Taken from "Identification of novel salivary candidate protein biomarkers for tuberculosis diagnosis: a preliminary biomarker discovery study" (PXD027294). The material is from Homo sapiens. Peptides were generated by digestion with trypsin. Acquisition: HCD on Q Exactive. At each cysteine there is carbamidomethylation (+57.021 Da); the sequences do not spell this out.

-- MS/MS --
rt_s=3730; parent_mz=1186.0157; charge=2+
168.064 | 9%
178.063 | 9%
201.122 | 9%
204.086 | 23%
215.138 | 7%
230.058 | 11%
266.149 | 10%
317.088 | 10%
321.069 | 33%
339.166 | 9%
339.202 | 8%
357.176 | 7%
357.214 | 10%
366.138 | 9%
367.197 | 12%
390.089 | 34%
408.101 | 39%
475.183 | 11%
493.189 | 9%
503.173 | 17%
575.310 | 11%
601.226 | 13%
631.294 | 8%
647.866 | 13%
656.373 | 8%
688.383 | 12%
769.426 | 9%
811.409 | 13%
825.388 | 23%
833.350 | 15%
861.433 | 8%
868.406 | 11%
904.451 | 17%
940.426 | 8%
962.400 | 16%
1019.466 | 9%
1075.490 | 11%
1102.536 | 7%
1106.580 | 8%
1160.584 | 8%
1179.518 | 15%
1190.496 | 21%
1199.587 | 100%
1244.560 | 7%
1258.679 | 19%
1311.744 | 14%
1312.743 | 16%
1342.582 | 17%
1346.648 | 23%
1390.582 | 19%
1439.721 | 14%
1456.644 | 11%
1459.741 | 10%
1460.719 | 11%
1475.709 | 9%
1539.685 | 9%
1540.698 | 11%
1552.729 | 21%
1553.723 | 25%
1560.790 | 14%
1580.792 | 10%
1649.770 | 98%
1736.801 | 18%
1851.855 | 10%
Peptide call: CCSINSPPLYCDSEIDAELK (very strong)
Calculated mass: 2370.0178 Da | Intensity explained: 37% | Bonds covered: 10 of 19 | Source protein: Vitamin D-binding protein (GC, P02774) | Residues: 452-471 | Species: Homo sapiens | Cleavage: one end was not made by the enzyme | Stretches of unproven order: I4-N5, P8-L9, C11-D12, S13-E14, D16-K20
Assigned peaks:
ion	m/z
b2+	321.069
b3-H2O+	390.089
b3+	408.101
b4-H2O+	503.173
y5+	575.310
int PPLYC	631.294
y6+	688.383
y14++	825.388
y8+	904.451
y10+	1179.518
y11+	1342.582
y13+	1552.729
y13+ M+1	1553.723
y14+	1649.770
y15+	1736.801